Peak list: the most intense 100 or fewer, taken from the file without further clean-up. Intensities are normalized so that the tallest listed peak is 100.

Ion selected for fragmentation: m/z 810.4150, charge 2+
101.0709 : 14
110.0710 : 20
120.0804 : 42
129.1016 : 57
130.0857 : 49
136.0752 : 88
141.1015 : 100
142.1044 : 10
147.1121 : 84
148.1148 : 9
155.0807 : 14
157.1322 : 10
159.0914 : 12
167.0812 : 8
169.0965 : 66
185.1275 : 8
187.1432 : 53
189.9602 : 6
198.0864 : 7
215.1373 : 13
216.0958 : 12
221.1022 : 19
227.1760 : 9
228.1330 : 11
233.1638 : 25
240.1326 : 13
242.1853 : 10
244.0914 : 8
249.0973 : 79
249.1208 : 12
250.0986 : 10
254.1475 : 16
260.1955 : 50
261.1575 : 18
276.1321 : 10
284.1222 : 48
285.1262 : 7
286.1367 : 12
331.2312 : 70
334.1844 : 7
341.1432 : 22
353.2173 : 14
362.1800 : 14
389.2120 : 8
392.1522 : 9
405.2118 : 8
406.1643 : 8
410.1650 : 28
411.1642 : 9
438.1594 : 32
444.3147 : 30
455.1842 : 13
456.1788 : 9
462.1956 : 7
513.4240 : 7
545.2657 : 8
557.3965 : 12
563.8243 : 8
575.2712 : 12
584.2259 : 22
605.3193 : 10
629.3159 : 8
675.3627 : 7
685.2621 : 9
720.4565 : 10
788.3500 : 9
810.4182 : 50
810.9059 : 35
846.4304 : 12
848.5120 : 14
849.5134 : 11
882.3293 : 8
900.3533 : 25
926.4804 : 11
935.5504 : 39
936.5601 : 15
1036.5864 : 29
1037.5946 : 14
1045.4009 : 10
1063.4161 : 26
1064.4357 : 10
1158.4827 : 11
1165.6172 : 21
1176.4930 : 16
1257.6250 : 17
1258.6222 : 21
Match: PADGNETSAAYLVALK (confidence 0.95)
Modified residues: none; Precursor mass error: -3.0 ppm; Bonds covered: 10 of 15; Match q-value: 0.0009; Protein: Transketolase (DASC09_018820, A0AAV5QIC9); Precursor neutral mass: 1618.815 Da; Order not shown by the fragments: P1-A2, A9-V13
Ion assignments:
129.1016	y(1)-H2O
130.0857	y(1)-NH3
136.0752	Imm-Y
141.1015	a(2)
142.1044	a(2) isotope
147.1121	y(1)
148.1148	y(1) isotope
157.1322	AL-CO internal
169.0965	b(2)
185.1275	AL internal
216.0958	NE-CO internal
242.1853	y(2)-H2O
244.0914	NE internal
260.1955	y(2)
284.1222	b(3)
285.1262	b(3) isotope
331.2312	y(3)
341.1432	b(4)
438.1594	b(5)-NH3
455.1842	b(5)
584.2259	b(6)
848.5120	y(8)
849.5134	y(8) isotope
935.5504	y(9)
936.5601	y(9) isotope
1036.5864	y(10)
1037.5946	y(10) isotope

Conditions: Species: Saccharomycopsis capsularis. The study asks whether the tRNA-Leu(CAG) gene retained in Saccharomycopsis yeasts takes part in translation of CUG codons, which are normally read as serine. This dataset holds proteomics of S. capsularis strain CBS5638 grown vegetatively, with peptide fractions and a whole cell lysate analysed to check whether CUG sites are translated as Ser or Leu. Sample details: strain: CBS5638; material: cells; time: 3 days (vegetative growth); medium: YPD agar. Proteolysis: trypsin. The instrument was Q Exactive, and the fragmentation method was HCD.